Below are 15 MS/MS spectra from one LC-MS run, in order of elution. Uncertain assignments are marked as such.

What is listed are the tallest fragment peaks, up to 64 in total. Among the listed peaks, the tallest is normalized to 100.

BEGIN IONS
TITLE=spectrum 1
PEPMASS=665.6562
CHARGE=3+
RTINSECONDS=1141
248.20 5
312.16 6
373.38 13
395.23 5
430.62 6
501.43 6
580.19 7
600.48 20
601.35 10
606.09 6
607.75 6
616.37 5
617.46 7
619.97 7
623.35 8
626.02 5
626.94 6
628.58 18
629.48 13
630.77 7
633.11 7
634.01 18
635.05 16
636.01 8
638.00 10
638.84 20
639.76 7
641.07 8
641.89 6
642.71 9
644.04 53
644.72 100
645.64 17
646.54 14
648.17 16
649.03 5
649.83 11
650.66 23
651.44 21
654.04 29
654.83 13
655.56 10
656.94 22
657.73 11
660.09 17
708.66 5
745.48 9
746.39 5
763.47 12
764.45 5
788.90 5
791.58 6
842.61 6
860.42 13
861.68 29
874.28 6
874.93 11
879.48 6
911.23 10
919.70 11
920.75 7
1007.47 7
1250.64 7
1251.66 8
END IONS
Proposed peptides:
* [TMT6plex]-TVAVYS[Formyl]EQDTGQM[Oxidation]HR [85%]
Mods: a TMT 6/10/11-plex tag on the N-terminus, formylation on S6 and oxidation on M13; Molecular formula: C80[13C]4H132N23[15N]O30S; Error: +5.1 ppm; Cleavages seen: 8 of 14; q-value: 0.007
Fragment assignments: 312.16 = y2, 373.38 = y6++ or y9+++, 501.43 = b3, 600.48 = b4, 601.35 = b4 iso1, 607.75 = y10-H2O++, 626.02 = b9++, 660.09 = parent-H2O+++, 745.48 = y6 or b5-H2O, 763.47 = b5, 764.45 = b5 iso1, 842.61 = b13++, 860.42 = y7, 911.23 = b14++, 1007.47 = b7, 1250.64 = b9

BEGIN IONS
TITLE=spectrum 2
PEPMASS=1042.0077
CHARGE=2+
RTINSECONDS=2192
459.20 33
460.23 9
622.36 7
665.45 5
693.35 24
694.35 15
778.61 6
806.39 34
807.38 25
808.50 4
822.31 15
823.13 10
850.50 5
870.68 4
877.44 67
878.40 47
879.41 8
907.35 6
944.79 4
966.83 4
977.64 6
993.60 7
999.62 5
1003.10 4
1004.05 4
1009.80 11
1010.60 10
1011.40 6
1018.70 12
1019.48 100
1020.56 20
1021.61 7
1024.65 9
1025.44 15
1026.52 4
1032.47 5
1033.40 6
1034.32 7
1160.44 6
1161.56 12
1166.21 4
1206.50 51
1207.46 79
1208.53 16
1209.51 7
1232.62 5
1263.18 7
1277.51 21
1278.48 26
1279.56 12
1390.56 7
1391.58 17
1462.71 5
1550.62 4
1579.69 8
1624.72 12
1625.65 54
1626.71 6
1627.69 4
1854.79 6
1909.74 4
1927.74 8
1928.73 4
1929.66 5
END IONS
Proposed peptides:
* [TMT6plex]-GGDYALAPGS[Formyl]QSSEMSLR [10%]
* [TMT6plex]-GGDYALAPGSQS[Formyl]SEMSLR [10%]
* [TMT6plex]-GGDYALAPGSQSSEMS[Formyl]LR [10%]
* [TMT6plex]-GGDYALAPGSQSS[Formyl]EMSLR [10%]
Fragment assignments, assuming the first: 459.20 = b3, 460.23 = b3 iso1, 622.36 = b4, 665.45 = a5, 693.35 = b5, 806.39 = b6, 877.44 = b7, 878.40 = b7 iso1, 1206.50 = y11, 1277.51 = y12, 1390.56 = y13, 1624.72 = y15

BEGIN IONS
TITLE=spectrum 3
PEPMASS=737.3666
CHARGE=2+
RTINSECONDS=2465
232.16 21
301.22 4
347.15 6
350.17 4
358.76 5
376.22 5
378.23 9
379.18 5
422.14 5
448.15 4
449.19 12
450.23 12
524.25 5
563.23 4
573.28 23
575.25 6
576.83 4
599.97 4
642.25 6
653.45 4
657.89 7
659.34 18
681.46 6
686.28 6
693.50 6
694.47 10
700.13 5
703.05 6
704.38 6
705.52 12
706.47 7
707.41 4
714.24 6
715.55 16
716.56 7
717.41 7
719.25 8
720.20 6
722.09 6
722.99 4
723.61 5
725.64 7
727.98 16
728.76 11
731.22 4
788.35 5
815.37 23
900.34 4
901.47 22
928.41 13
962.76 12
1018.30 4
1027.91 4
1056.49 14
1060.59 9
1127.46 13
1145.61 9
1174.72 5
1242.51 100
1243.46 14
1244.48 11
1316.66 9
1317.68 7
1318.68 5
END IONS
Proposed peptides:
* [TMT6plex]-C[Nethylmaleimide]DLEIQAN[Deamidated]GR [99%]
Mods: a TMT 6/10/11-plex tag on the N-terminus, N-ethylmaleimide on C1 and deamidation on N8; Molecular formula: C58[13C]4H101N16[15N]O22S; Error: +3.7 ppm; Cleavages seen: 7 of 9; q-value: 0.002; Protein match: Protein-glutamine gamma-glutamyltransferase 2 (Tgm2, P21981)
Fragment assignments: 232.16 = y2, 347.15 = y3, 573.28 = b2, 642.25 = y6-NH3, 659.34 = y6, 686.28 = b3, 788.35 = y7, 815.37 = b4, 901.47 = y8, 928.41 = b5, 1056.49 = b6, 1127.46 = b7, 1242.51 = b8, 1243.46 = b8 iso1

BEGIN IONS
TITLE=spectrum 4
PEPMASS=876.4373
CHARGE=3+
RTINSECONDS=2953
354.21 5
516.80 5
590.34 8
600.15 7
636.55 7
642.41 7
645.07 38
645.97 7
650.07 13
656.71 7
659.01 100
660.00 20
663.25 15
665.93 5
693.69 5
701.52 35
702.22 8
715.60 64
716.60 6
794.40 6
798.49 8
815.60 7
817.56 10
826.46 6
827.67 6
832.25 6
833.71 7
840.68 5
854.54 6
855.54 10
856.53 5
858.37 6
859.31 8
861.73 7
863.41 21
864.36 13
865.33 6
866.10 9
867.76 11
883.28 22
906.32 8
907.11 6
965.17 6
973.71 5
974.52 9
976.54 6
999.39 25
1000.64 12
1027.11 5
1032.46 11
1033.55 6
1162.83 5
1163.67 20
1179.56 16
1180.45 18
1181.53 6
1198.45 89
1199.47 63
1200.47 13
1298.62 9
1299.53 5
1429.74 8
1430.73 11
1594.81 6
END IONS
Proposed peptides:
* C[Nethylmaleimide]SNLRPVHFHIPENESPLEQR [90%]
Mods: N-ethylmaleimide on C1; Molecular formula: C114H175N35O35S; Error: +7.2 ppm; Cleavages seen: 7 of 20; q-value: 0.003; Protein match: Cytochrome c oxidase assembly factor 8 (Coa8, Q9CQW7)
Fragment assignments: 516.80 = b8++, 590.34 = b9++, 642.41 = y5, 650.07 = b10-H2O++, 659.01 = b10++, 715.60 = b11++, 798.49 = y13++, 858.37 = y7, 965.17 = y16++, 1032.46 = b8, 1033.55 = b8 iso1, 1179.56 = b9, 1180.45 = y10-H2O, 1198.45 = y10, 1199.47 = y10 iso1, 1298.62 = b10-H2O, 1429.74 = b11, 1430.73 = y12-H2O

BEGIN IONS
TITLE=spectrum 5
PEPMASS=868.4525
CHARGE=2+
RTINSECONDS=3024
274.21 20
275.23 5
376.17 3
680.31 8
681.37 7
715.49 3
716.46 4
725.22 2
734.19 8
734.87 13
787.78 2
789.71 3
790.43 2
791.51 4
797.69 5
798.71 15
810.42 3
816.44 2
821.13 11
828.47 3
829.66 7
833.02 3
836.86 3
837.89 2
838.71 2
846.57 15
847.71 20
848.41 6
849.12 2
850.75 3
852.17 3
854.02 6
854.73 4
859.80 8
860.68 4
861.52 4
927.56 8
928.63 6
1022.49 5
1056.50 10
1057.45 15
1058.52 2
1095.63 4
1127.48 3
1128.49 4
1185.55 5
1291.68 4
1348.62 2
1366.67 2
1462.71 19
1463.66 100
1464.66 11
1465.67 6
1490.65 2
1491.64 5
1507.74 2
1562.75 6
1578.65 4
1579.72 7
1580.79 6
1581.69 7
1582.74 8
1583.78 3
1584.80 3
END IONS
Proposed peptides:
* C[Nethylmaleimide]K[TMT6plex]ELVEAGYDVR [85%]
Mods: N-ethylmaleimide on C1 and a TMT 6/10/11-plex tag on K2; Molecular formula: C73[13C]4H123N18[15N]O24S; Error: +5.2 ppm; Cleavages seen: 7 of 11; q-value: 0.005; Protein match: Palmitoyltransferase ZDHHC13 (Zdhhc13, Q9CWU2)
Fragment assignments: 274.21 = y2, 680.31 = y6, 715.49 = b3, 810.42 = b4-H2O, 828.47 = b4, 927.56 = b5, 1056.50 = b6, 1127.48 = b7, 1462.71 = b10, 1507.74 = y11

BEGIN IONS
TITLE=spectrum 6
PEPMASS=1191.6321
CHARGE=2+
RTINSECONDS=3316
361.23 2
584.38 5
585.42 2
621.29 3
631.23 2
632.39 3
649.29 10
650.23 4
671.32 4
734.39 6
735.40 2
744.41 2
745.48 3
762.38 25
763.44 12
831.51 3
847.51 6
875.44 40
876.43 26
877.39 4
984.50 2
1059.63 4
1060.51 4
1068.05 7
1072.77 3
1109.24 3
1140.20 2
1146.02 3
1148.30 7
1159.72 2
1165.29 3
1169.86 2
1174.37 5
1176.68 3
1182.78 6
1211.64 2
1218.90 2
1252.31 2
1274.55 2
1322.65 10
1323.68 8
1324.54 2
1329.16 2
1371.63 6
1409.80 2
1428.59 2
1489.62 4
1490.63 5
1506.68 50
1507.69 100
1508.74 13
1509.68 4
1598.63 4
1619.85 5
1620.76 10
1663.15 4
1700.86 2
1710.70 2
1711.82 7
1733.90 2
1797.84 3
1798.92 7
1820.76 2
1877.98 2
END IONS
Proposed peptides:
* [TMT6plex]-MSGGSLIPSPNQQ[Deamidated]ALSPQPSR [55%]
* [TMT6plex]-MSGGSLIPSPNQQALSPQPSR at M+1 [20%]
* [TMT6plex]-MSGGSLIPSPN[Deamidated]QQALSPQPSR [5%]
Protein match: Mitochondrial antiviral-signaling protein (Mavs, Q8VCF0)
Fragment assignments, assuming the first: 361.23 = b1, 584.38 = y5, 585.42 = y5 iso1, 621.29 = a5, 631.23 = b5-H2O, 649.29 = b5, 650.23 = b5 iso1, 671.32 = y6, 734.39 = a6, 744.41 = b6-H2O, 762.38 = b6, 763.44 = b6 iso1, 847.51 = a7, 875.44 = b7, 876.43 = b7 iso1, 984.50 = y9, 1059.63 = b9, 1182.78 = parent-H2O++, 1489.62 = y14-H2O, 1490.63 = y14-NH3, 1507.69 = y14, 1508.74 = y14 iso1, 1598.63 = b14, 1620.76 = y15, 1711.82 = b15, 1733.90 = y16, 1798.92 = b16

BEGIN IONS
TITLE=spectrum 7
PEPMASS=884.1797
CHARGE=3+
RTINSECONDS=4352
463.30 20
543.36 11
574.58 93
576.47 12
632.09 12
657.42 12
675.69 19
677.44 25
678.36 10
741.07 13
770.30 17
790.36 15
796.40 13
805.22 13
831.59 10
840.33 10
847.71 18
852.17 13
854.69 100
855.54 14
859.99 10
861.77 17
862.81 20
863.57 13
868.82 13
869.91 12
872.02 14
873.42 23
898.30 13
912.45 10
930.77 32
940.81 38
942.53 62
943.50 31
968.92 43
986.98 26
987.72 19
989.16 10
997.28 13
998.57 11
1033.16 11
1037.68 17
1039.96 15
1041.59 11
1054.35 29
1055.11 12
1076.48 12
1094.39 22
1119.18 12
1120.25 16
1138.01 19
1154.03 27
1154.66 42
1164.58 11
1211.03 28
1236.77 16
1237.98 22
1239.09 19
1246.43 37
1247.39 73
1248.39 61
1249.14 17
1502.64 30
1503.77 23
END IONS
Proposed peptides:
* [TMT6plex]-IAENLGDVQMSDK[TMT6plex]ITISK[TMT6plex] at M+1 [98%]
Mods: a TMT 6/10/11-plex tag on the N-terminus, a TMT 6/10/11-plex tag on K13 and a TMT 6/10/11-plex tag on K18; Molecular formula: C107[13C]12H204N25[15N]3O36S; Cleavages seen: 16 of 17; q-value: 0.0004; Protein match: Mitochondrial disaggregase (Clpb, Q60649)
Fragment assignments: 463.30 = y2, 543.36 = b3, 574.58 = y6++, 576.47 = y3, 632.09 = y7++, 657.42 = b4, 675.69 = y8++, 677.44 = y4, 678.36 = y4 iso1, 741.07 = y9++, 790.36 = y5, 805.22 = y10++, 854.69 = y11++, 912.45 = y12++, 930.77 = b13++, 940.81 = y13++, 942.53 = b7, 943.50 = b7 iso1, 986.98 = b14++, 997.28 = y14++, 1037.68 = b15++, 1041.59 = b8, 1054.35 = y15++, 1094.39 = b16++, 1138.01 = b17++, 1154.03 = y17++, 1502.64 = b12, 1503.77 = b12 iso1

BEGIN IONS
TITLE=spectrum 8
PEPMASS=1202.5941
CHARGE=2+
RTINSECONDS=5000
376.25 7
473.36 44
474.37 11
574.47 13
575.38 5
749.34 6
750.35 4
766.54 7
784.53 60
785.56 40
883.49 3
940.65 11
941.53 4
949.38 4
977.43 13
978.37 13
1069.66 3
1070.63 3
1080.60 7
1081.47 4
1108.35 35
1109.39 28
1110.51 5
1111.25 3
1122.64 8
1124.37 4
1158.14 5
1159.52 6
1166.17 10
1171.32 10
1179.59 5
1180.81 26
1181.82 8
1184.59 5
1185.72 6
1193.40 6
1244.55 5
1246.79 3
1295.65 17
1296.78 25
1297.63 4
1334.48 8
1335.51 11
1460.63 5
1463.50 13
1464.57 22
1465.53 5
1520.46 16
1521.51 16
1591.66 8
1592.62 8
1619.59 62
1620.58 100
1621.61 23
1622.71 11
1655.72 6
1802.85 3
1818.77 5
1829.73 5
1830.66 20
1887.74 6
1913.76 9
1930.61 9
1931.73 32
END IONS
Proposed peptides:
* [TMT6plex]-C[Nethylmaleimide]Q[Deamidated]YC[Nethylmaleimide]MPEEGVPLTPK[TMT6plex] [15%]
* [TMT6plex]-C[Nethylmaleimide]QYC[Nethylmaleimide]MPEEGVPLTPK[TMT6plex] at M+1 [10%]
Fragment assignments, assuming the first: 376.25 = y1, 473.36 = y2, 474.37 = y2 iso1, 574.47 = y3, 575.38 = y3 iso1, 766.54 = y5-H2O, 784.53 = y5, 883.49 = y6, 940.65 = y7, 941.53 = y7 iso1, 978.37 = b4, 1069.66 = y8, 1295.65 = y10, 1335.51 = b7, 1464.57 = b8, 1465.53 = b8 iso1, 1620.58 = b10, 1621.61 = b10 iso1, 1802.85 = a12, 1830.66 = b12, 1913.76 = b13-H2O, 1931.73 = b13

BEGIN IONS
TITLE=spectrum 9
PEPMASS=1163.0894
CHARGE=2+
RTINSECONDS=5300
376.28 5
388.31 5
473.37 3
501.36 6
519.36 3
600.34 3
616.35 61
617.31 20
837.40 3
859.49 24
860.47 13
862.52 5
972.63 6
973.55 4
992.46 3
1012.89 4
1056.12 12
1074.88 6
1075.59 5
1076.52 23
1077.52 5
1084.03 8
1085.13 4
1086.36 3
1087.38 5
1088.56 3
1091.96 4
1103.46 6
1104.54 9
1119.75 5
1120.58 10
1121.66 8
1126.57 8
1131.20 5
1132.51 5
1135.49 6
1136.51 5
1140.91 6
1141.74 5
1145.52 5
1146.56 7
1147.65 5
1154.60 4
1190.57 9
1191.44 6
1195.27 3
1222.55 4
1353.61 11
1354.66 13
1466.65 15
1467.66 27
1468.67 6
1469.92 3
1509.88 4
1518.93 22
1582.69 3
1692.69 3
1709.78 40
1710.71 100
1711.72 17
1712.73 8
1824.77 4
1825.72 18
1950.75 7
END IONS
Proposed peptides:
* [TMT6plex]-ASLN[Deamidated]GADIYSGC[Nethylmaleimide]C[Nethylmaleimide]TLK[TMT6plex] [99%]
Mods: a TMT 6/10/11-plex tag on the N-terminus, deamidation on N4, N-ethylmaleimide on C12, N-ethylmaleimide on C13 and a TMT 6/10/11-plex tag on K16; Molecular formula: C95[13C]8H163N21[15N]2O33S2; Error: +9.0 ppm; Cleavages seen: 9 of 15; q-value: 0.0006; Protein match: Heterogeneous nuclear ribonucleoprotein L (Hnrnpl, Q8R081)
Fragment assignments: 376.28 = y1, 388.31 = b2, 473.37 = a3, 501.36 = b3, 616.35 = b4, 617.31 = b4 iso1, 859.49 = b7, 860.47 = b7 iso1, 972.63 = b8, 973.55 = b8 iso1, 1012.89 = y15++, 1103.46 = y6, 1135.49 = b9, 1136.51 = b9 iso1, 1190.57 = y7, 1191.44 = y7 iso1, 1222.55 = b10, 1353.61 = y8, 1466.65 = y9, 1692.69 = y12-NH3, 1709.78 = y12, 1824.77 = y13

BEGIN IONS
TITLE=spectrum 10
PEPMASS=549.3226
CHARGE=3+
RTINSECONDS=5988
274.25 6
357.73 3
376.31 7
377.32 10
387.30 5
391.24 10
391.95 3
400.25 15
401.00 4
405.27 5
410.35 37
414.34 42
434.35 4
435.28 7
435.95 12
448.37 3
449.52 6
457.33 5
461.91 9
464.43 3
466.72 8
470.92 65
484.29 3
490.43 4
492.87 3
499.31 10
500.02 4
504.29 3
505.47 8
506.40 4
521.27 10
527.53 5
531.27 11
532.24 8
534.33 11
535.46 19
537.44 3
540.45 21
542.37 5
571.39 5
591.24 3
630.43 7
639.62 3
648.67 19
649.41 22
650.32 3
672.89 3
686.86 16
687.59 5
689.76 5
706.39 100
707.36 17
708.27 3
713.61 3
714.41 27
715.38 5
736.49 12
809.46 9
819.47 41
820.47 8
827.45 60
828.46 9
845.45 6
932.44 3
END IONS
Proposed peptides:
* [TMT6plex]-IAQN[Deamidated]GILGDFIVR [95%]
Mods: a TMT 6/10/11-plex tag on the N-terminus and deamidation on N4; Molecular formula: C72[13C]4H125N18[15N]O21; Error: +3.5 ppm; Cleavages seen: 9 of 12; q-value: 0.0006
Fragment assignments: 274.25 = y2, 387.30 = y3, 410.35 = y7++, 414.34 = b6++ or b2, 461.91 = b7-H2O++, 466.72 = y8++, 470.92 = b7++, 499.31 = b8++, 534.33 = y4, 542.37 = b3, 630.43 = b10++, 649.41 = y5, 650.32 = y5 iso1, 686.86 = b11++, 706.39 = y6, 707.36 = y6 iso1, 714.41 = b5, 715.38 = b5 iso1, 736.49 = b12++, 809.46 = b6-H2O, 819.47 = y7, 820.47 = y7 iso1, 827.45 = b6, 828.46 = b6 iso1

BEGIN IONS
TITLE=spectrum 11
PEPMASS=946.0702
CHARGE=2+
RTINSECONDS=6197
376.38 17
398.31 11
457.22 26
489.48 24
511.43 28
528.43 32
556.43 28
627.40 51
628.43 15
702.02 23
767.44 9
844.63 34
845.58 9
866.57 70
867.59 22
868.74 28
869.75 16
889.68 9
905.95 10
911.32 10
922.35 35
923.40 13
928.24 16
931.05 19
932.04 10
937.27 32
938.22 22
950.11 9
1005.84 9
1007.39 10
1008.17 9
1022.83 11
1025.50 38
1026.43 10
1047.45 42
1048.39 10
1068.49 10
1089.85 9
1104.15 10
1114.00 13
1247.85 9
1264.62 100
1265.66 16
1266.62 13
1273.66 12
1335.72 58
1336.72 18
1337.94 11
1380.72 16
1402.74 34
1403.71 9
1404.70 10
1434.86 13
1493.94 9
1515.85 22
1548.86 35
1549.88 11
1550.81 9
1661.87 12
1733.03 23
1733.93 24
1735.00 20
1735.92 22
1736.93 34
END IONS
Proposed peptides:
* [TMT6plex]-LNVAPVSDIIEIK[TMT6plex] with a sodium ion in place of a proton (+21.982 Da); the site is not settled [90%]
Protein match: Electron transfer flavoprotein subunit alpha, mitochondrial (Etfa, Q99LC5)
Fragment assignments: 376.38 = y1, 457.22 = b2, 489.48 = y2, 528.43 = a3, 556.43 = b3, 627.40 = b4, 628.43 = b4 iso1, 844.63 = y5, 845.58 = y5 iso1, 937.27 = parent-H2O++, 1047.45 = b8, 1048.39 = b8 iso1, 1068.49 = y7, 1264.62 = y9, 1265.66 = y9 iso1, 1273.66 = b10, 1335.72 = y10, 1336.72 = y10 iso1, 1402.74 = b11, 1403.71 = b11 iso1, 1434.86 = y11, 1515.85 = b12, 1548.86 = y12, 1549.88 = y12 iso1

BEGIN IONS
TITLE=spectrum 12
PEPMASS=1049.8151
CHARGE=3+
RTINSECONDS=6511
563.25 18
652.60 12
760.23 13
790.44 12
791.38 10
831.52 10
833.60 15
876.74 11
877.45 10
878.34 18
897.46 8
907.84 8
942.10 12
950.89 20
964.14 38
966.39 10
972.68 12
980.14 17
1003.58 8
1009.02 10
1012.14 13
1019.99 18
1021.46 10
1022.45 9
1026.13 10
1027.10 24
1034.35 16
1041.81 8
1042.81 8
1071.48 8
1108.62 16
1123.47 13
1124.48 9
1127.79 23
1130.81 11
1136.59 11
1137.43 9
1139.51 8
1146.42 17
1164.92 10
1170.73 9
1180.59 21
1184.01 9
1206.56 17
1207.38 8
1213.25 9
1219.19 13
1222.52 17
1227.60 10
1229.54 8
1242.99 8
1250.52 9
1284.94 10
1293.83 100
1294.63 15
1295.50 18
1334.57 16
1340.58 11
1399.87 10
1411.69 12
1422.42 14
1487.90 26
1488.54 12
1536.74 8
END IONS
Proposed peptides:
* [TMT6plex]-EAQNTC[Nethylmaleimide]AM[Oxidation]LTTFNEVDMSNIQEMR at M+1 [70%]
Fragment assignments: 563.25 = y4, 790.44 = y6, 877.45 = y7, 907.84 = y15++, 964.14 = y16++, 1003.58 = b15-H2O++, 1123.47 = y9, 1124.48 = y9 iso1, 1222.52 = y10, 1295.50 = y21++, 1334.57 = y11-NH3

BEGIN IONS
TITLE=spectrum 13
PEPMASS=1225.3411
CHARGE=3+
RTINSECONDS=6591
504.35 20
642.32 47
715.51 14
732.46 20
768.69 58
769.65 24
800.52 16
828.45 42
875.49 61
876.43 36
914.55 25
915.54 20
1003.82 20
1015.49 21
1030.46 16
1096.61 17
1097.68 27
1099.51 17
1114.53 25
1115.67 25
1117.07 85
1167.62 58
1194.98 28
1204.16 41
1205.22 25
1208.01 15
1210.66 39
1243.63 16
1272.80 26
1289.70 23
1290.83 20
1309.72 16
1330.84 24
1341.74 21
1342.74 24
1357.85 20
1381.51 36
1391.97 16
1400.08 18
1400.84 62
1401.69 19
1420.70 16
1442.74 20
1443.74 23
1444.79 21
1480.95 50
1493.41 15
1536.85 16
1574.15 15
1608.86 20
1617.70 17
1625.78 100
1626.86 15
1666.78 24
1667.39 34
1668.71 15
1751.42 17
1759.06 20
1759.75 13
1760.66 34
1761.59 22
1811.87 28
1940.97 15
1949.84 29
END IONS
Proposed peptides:
* [TMT6plex]-IVSGEAQTVQVTPENLQDFVGK[TMT6plex]PVFT[Formyl]VER [35%]
Fragment assignments: 715.51 = b5, 768.69 = y11++, 875.49 = y7, 876.43 = y7 iso1, 914.55 = b7, 1003.82 = y15++ or b17-H2O++, 1015.49 = b8, 1030.46 = y25+++, 1096.61 = b9-H2O, 1097.68 = b9-NH3, 1114.53 = b9, 1117.07 = y17++, 1167.62 = y18++, 1272.80 = y9-NH3, 1289.70 = y9, 1290.83 = y9 iso1, 1341.74 = b11, 1442.74 = b12, 1666.78 = y28++

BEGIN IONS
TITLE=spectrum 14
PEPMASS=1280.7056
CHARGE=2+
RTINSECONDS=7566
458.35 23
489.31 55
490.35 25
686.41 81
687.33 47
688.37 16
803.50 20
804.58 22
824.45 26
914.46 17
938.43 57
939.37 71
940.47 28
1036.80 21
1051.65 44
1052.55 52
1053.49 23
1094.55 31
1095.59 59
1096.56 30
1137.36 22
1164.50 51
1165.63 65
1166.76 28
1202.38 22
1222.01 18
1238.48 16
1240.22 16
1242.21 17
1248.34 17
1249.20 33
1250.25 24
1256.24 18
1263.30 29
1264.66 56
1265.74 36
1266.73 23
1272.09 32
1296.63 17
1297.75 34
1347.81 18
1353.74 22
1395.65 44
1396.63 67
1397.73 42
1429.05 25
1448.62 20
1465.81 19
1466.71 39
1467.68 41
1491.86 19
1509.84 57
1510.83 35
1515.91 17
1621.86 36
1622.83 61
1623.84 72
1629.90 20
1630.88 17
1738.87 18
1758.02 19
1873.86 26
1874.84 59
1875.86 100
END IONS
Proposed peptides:
* [TMT6plex]-IDLDHDLIMGIYQGAADLK[TMT6plex] at M+1 [95%]
Mods: a TMT 6/10/11-plex tag on the N-terminus and a TMT 6/10/11-plex tag on K19; Molecular formula: C109[13C]8H189N25[15N]2O34S; Cleavages seen: 8 of 18; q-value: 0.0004; Protein match: E3 ubiquitin/ISG15 ligase TRIM25 (Trim25, Q61510)
Fragment assignments: 458.35 = b2, 489.31 = y2, 686.41 = b4, 687.33 = b4 iso1, 803.50 = y6, 914.46 = y7-NH3, 938.43 = b6, 1051.65 = y17++ or b7, 1094.55 = y8, 1164.50 = b8, 1264.66 = y10, 1265.74 = y10 iso1, 1272.09 = parent-NH3++, 1395.65 = y11, 1465.81 = b11, 1621.86 = y13, 1738.87 = b13-H2O, 1873.86 = y15

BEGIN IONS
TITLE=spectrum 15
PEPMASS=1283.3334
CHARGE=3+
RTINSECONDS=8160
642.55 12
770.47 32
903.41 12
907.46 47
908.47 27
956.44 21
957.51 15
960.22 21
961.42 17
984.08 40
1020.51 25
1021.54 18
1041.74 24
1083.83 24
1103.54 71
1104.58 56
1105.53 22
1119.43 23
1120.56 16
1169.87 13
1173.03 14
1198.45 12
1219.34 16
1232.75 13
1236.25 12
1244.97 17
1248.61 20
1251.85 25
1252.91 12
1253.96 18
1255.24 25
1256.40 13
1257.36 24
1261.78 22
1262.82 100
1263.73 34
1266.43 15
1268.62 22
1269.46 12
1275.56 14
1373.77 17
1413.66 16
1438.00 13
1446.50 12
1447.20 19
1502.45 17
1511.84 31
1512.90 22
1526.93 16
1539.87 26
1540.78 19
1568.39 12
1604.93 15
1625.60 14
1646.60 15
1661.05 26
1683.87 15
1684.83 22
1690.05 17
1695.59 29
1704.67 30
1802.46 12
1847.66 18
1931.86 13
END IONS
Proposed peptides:
* [TMT6plex]-QLSPTEAFPVLVGDMDNS[Formyl]GSLNAQVIHQLSPGLR [20%]
* [TMT6plex]-QLSPTEAFPVLVGDMDNSGS[Formyl]LNAQVIHQLSPGLR [15%]
Fragment assignments, assuming the first: 770.47 = y7, 903.41 = y17++, 907.46 = y8, 908.47 = y8 iso1, 956.44 = b7, 957.51 = b7 iso1, 960.22 = y18++, 1020.51 = y9, 1021.54 = y9 iso1, 1103.54 = b8, 1104.58 = b8 iso1, 1275.56 = y24++, 1447.20 = y27++, 1511.84 = b12, 1512.90 = b12 iso1, 1539.87 = b27++, 1683.87 = b14

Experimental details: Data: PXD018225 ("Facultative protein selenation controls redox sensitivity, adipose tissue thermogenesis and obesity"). Taxon: Mus musculus. The study developed a mass spectrometric method to detect selenium incorporated into proteins in place of sulfur, focusing on thermogenic adipose tissue in mice. It examined facultative selenocysteine incorporation at cysteine sites such as UCP1 C253 and the effect of dietary selenium supplementation. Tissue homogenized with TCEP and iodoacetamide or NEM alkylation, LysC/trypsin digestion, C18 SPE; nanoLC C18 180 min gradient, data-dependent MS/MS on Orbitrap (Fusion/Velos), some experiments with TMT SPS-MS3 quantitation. Digestion was done with trypsin. Instrument: LTQ Orbitrap Velos; fragmentation: CID. Expect fragment mass errors of up to 0.5 m/z.